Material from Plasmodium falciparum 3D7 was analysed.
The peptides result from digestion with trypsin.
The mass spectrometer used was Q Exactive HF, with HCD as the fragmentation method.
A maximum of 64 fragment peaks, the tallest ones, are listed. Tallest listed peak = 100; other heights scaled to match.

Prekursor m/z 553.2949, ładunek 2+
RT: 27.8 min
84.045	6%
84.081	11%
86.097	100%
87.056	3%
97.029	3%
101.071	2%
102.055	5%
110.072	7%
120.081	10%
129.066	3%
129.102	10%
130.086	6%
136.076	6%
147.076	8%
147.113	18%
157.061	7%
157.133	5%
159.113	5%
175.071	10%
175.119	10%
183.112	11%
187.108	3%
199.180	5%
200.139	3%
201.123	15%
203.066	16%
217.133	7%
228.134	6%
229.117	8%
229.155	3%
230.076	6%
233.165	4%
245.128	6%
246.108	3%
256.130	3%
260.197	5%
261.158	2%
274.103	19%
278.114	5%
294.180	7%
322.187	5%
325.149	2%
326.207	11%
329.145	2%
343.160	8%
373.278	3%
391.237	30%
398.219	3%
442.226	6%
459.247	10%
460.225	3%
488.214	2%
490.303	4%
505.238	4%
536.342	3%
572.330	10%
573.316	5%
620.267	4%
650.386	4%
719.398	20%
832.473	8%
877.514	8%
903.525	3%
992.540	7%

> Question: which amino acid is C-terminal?
R, arginine.

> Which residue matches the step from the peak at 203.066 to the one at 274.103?
Taking the difference yields 71.037, in agreement with alanine (A), residue mass 71.037.

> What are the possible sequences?
SDALFIHFR
P(correct): 99%

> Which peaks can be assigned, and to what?
86.097  L/I immonium
110.072  H immonium
120.081  F immonium
175.071  a2
175.119  y1
203.066  b2
233.165  int LF-28
246.108  a3
261.158  int LF
274.103  b3
322.187  y2
398.219  int FIH
459.247  y3
572.330  y4
719.398  y5
903.525  y7